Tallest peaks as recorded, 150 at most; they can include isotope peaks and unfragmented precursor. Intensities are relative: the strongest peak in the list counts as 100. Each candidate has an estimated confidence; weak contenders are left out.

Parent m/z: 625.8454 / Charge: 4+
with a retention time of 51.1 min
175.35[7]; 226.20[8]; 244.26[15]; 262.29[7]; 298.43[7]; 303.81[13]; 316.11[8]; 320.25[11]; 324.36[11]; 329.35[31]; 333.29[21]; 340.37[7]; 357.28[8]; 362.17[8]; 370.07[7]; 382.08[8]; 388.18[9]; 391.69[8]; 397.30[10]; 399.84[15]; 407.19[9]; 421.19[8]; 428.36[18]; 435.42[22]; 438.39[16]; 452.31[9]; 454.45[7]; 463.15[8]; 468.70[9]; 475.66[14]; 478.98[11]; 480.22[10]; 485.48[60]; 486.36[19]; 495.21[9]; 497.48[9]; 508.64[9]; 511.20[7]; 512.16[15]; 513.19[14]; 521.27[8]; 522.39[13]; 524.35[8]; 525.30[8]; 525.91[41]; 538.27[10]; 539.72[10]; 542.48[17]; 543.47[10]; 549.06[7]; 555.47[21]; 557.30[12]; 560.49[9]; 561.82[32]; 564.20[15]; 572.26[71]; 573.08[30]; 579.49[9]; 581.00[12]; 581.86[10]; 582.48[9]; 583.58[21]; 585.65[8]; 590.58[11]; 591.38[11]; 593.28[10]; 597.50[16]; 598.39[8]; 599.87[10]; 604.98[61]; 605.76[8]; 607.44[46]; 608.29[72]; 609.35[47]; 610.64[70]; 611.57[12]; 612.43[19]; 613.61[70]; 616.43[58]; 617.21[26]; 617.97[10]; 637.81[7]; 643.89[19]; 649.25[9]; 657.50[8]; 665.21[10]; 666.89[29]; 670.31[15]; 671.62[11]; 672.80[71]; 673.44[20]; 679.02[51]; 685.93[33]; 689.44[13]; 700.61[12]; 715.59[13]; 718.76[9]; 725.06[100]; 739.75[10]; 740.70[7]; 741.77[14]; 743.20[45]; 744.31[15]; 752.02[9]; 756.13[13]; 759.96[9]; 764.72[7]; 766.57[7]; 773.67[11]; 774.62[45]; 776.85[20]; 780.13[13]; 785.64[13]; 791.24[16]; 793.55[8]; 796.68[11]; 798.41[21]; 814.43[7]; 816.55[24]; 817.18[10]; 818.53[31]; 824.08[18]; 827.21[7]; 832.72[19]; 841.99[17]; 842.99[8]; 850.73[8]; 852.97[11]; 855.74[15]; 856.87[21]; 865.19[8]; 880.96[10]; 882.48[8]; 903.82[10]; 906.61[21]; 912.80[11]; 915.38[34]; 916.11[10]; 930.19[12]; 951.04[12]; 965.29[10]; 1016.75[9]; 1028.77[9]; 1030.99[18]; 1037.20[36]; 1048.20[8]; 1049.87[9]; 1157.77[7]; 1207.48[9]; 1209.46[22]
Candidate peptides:
  KEVLLSAGAFQSPQLLM[+15.9949]VSGVGPR - 99%
Chemical formula: C111H186N30O33S; Matched intensity: 22%; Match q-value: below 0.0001; Species: Verticillium longisporum; Neutral mass: 2499.352 Da
Matched peaks: 572.26: y6 | 485.48: y5 | 616.43: b12++ | 679.02: y13++ | 743.20: y14++ | 1037.20: b20++ | 329.35: y3 or a3 | 818.53: y8 | 573.08: y6 isotope | 816.55: y15++ | 583.58: b5 | 486.36: y5 isotope | 428.36: y4 | 841.99: b16++ | 785.64: b15++ | 671.62: y7 | 665.21: b13++ | 965.29: b18++ | 1016.75: b10 | 357.28: b3 | 175.35: y1 | 340.37: b3-NH3

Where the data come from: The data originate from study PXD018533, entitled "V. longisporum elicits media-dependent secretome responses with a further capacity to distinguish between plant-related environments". Organism(s): Verticillium longisporum. Experimental condition: strain: Vl43; material: culture supernatant (exoproteome); medium: simulated xylem medium; time: 4 days in test medium after 4 days pre-culture. The proteins underwent trypsin digestion. The spectra come from LTQ Orbitrap Velos, and fragmentation was by CID. Fragment tolerance: 0.5 m/z.